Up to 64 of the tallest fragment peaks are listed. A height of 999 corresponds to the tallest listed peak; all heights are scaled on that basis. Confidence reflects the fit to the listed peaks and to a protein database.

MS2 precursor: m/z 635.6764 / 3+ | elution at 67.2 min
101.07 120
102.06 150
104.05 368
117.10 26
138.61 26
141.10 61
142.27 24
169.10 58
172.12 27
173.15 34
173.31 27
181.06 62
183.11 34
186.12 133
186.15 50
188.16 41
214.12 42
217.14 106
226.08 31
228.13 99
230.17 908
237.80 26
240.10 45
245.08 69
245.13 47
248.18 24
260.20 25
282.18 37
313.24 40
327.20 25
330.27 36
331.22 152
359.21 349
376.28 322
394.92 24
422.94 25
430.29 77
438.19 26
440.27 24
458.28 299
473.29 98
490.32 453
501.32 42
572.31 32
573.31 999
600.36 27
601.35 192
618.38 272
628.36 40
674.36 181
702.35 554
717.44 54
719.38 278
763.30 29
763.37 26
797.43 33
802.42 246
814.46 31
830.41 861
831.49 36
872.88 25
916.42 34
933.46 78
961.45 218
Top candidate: [TMT6plex]-EVDEQMLNVQNK[TMT6plex] (confidence 99%)
Modifications: a TMT 6/10/11-plex tag on the N-terminus and a TMT 6/10/11-plex tag on K12 | Elemental formula: C75[13C]8H139N19[15N]2O27S | Error: -0.3 ppm | Backbone bonds with an ion: 11 of 11 | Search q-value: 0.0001 | Measured neutral mass: 1904.007 Da | Order taken from the database: none
Fragment assignments: 101.07 -> immonium Q, 102.06 -> immonium E, 104.05 -> immonium M, 186.12 -> NV-CO internal, 214.12 -> NV internal, 217.14 -> ML-CO internal, 228.13 -> LN internal, 230.17 -> intact tag, 245.08 -> DE internal, 245.13 -> ML internal, 327.20 -> LNV internal, 331.22 -> a1, 359.21 -> b1, 376.28 -> y1, 430.29 -> a2, 440.27 -> b2-H2O, 458.28 -> b2, 473.29 -> y2-NH3, 490.32 -> y2, 573.31 -> b3, 600.36 -> y3-H2O, 601.35 -> y3-NH3, 618.38 -> y3, 674.36 -> a4, 702.35 -> b4, 717.44 -> y4, 802.42 -> a5, 814.46 -> y5-NH3, 830.41 -> b5, 831.49 -> y5, 933.46 -> a6, 961.45 -> b6

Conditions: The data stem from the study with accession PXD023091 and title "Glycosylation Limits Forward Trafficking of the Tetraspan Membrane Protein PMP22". Source species: Homo sapiens. Conditions of this sample: strain: HEK293; material: cell lysate; treatment: anti-myc co-immunoprecipitation (PMP22 bait); extract: anti-myc immunoprecipitate; method: TMT 6-plex, MudPIT LC-MS/MS. Proteolysis was carried out with trypsin. Fragmentation = HCD.